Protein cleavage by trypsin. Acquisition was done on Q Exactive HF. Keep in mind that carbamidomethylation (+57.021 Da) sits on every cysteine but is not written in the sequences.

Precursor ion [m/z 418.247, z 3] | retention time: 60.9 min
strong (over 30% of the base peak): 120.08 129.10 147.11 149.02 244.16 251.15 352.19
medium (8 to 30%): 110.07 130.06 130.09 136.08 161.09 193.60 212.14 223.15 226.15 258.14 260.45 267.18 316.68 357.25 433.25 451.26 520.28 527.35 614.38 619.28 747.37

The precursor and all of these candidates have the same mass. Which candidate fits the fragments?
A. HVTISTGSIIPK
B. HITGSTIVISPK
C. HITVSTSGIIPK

C
Count of matched b and y ions: 5 for A, 4 for B and 8 for C.

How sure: high, 99%
Ion assignments:
y1	147.11
y2	244.16
y3	357.25
y5	527.35
y6	614.38
b2	251.15
b3	352.19
b4	451.26
y1-H2O	129.10
y1-NH3	130.09
y2-H2O	226.15
b4-H2O	433.25
b5-H2O	520.28
a2	223.15
internal SGI	258.14
imm H	110.07